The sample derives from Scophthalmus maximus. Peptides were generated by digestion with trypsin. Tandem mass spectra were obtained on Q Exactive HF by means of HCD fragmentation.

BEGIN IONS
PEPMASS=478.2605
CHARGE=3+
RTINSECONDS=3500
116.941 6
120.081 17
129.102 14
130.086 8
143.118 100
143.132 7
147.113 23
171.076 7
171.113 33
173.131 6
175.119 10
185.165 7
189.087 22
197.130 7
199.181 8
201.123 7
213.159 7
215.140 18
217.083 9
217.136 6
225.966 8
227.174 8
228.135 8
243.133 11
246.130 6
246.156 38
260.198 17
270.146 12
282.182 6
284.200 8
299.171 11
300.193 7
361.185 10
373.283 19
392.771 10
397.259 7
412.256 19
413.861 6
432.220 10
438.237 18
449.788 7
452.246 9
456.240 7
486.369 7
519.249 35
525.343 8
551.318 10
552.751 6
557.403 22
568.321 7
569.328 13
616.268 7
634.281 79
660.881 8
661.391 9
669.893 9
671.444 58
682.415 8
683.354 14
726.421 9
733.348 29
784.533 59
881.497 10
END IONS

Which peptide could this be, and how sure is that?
{"TSVISVLVDSADAR": 0.99}

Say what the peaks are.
{"b(2)-H2O": 171.076, "y(1)": 175.119, "b(2)": 189.087, "y(2)": 246.156, "b(3)-H2O": 270.146, "int(SVI-H2O)": 282.182, "int(SVI)": 300.193, "y(3)": 361.185, "y(4)": 432.220, "y(5)": 519.249, "b(6)-H2O": 569.328, "y(6)-H2O": 616.268, "y(6)": 634.281, "b(7)-H2O": 682.415, "y(7)": 733.348}
Further peaks fit a co-eluting peptide: GLLNAIIIK [z=2] - y(1) 147.113, b(2) 171.113, y(2) 260.198, b(3) 284.200, y(3) 373.283, y(4) 486.369, y(5) 557.403, y(6) 671.444, y(7) 784.533